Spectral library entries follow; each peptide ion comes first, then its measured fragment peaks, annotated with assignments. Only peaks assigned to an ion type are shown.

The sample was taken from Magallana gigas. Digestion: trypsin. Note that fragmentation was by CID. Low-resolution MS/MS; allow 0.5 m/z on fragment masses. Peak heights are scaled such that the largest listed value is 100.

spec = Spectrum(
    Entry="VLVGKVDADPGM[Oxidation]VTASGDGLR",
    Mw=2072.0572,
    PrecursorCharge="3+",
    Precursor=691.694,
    peaks=[(649.6, 100.0, "b13++"), (589.0, 89.7, "y12++"), (776.5, 82.7, "y8+"), (600.1, 64.8, "b12++"), (675.5, 59.3, "y7+"), (604.4, 58.9, "y6+"), (735.7, 43.4, "b15++"), (517.3, 38.7, "y5+"), (778.9, 35.6, "b16++"), (931.0, 33.7, "y19++"), (777.4, 33.7, "y8+ iso1"), (950.4, 31.3, "b20++"), (875.6, 26.2, "y9+"), (646.6, 18.8, "y13++"), (782.5, 17.2, "b8+"), (621.4, 14.1, "y19+++"), (605.6, 13.1, "y6+ iso1"), (865.1, 12.1, "b18++"), (876.6, 12.0, "y9+ iso1"), (676.6, 11.8, "y7+ iso1"), (518.3, 10.2, "y5+ iso1"), (770.2, 9.5, "b16-H2O++"), (807.7, 9.2, "b17++"), (345.3, 8.9, "y3+")]
)
Estimated confidence: near certain

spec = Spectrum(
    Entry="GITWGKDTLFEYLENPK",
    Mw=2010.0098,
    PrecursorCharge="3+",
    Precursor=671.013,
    peaks=[(827.6, 100.0, "b14++"), (763.5, 49.4, "y6+"), (358.3, 40.0, "y3+"), (884.5, 39.9, "b15++"), (487.2, 39.8, "y4+"), (762.9, 39.7, "b13++"), (624.9, 32.5, "b11++"), (706.4, 25.0, "b12++"), (600.5, 22.7, "y5+"), (818.6, 17.5, "b14-H2O++"), (892.4, 17.2, "y7+"), (921.0, 15.3, "y15++"), (520.5, 14.9, "y8++"), (972.5, 14.4, "b9+"), (560.3, 14.1, "b10++"), (870.7, 13.0, "y14++"), (615.9, 12.0, "b11-H2O++"), (777.5, 9.9, "y13++"), (875.6, 9.8, "b15-H2O++"), (753.9, 9.7, "b13-H2O++"), (697.5, 8.5, "b12-H2O++"), (1039.5, 7.8, "y8+"), (748.9, 6.5, "y12++"), (341.2, 5.9, "y3-NH3+"), (1119.5, 4.6, "b10+"), (973.3, 4.5, "b9+ iso1"), (764.5, 4.2, "y6+ iso1"), (1248.5, 4.2, "b11+"), (440.2, 4.2, "b4-H2O+"), (643.4, 3.9, "b6+"), (488.4, 3.6, "y4+ iso1"), (859.4, 3.2, "b8+"), (954.5, 2.7, "b9-H2O+")]
)
Estimated confidence: near certain

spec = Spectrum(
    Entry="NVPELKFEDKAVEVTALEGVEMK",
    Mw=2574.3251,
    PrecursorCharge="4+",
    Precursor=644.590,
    peaks=[(788.4, 100.0, "y21+++ or y7-NH3+"), (886.2, 79.8, "b16++"), (563.3, 55.5, "y5+"), (628.8, 46.7, "b17+++"), (692.3, 40.2, "y6+"), (672.0, 38.0, "b18+++"), (723.9, 23.7, "b20+++"), (632.7, 22.8, "y17+++"), (942.8, 17.6, "b17++"), (627.5, 15.6, "b11-H2O++"), (805.3, 14.8, "y7+"), (690.9, 11.7, "b19+++"), (506.3, 11.6, "y4+"), (1035.8, 10.6, "b19++"), (850.4, 10.0, "b15++"), (693.4, 9.8, "y6+ iso1"), (799.9, 9.7, "b14++"), (564.5, 9.2, "y5+ iso1"), (1149.8, 7.7, "b21++"), (686.2, 7.4, "b12++"), (877.0, 6.8, "b16-H2O++"), (407.4, 6.8, "y3+")]
)
Estimated confidence: near certain

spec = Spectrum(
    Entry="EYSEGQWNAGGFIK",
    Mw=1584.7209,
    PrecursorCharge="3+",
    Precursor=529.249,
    peaks=[(521.4, 100.0, "y5+"), (539.4, 86.3, "y10++"), (446.8, 73.1, "y8++"), (592.3, 67.9, "y6+"), (647.5, 58.9, "y12++"), (694.2, 39.6, "b6+"), (603.9, 29.3, "y11++"), (706.5, 26.5, "y7+"), (676.3, 25.6, "b6-H2O+"), (353.8, 25.4, "y7++"), (497.7, 23.8, "b8++"), (440.6, 20.7, "b7++"), (892.4, 19.6, "y8+"), (464.3, 15.3, "y4+"), (362.2, 15.0, "b3-H2O+")]
)
Estimated confidence: near certain